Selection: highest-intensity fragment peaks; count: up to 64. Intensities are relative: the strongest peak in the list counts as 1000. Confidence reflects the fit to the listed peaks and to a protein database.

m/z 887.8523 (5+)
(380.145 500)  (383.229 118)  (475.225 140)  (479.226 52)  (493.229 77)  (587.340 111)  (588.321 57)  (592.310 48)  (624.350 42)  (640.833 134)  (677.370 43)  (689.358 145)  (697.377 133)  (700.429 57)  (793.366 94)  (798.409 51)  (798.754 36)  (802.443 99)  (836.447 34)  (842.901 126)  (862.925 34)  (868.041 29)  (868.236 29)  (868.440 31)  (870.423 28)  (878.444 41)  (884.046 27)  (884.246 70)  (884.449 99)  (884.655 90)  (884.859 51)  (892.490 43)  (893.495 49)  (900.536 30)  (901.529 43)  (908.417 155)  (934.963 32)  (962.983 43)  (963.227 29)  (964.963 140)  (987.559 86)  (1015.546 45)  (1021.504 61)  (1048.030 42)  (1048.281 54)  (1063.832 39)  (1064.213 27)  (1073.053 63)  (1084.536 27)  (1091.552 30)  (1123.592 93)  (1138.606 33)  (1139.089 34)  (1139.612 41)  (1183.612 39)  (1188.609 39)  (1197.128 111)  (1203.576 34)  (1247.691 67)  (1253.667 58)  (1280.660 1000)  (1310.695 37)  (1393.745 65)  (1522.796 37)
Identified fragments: 587.340 y5; 700.429 y6; 900.536 y8; 987.559 y9; 1247.691 y11; 624.350 y11²⁺; 1015.546 y19²⁺; 677.370 y19³⁺; 1073.053 y20²⁺; 1123.592 y21²⁺; 1197.128 y22²⁺; 798.409 y22³⁺; 1253.667 y23²⁺; 793.366 b14²⁺; 842.901 b15²⁺; 908.417 b16²⁺; 964.963 b17²⁺; 1021.504 b18²⁺; 1188.609 y22-NH3²⁺; 884.046 prec-H2O⁵⁺; 884.246 prec-NH3⁵⁺; 884.449 prec-NH3⁵⁺ M+1; 884.655 prec-NH3⁵⁺ M+2; 884.859 prec-NH3⁵⁺ M+3
Assignment: VFDEKNGDRPESPNVMIIFTDGGTHKSSKPYSTVLPTLEK as its M+1 isotope (prob. 90%)
Modified residues: none
Formula: C196H309N51O64S
Explained intensity: 34%
Cleavages seen: 13 of 39
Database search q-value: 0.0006
Order not shown by the fragments: V1-N14, G22-K29, P30-Y31, T33-V34, P36-K40

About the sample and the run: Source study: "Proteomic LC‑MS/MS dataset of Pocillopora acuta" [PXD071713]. This one is from Pocillopora acuta. Conditions of this sample: material: whole larvae (pool of 10); time: planula larva. The peptides result from digestion with trypsin. The spectra come from Q Exactive HF, and fragmentation was by HCD.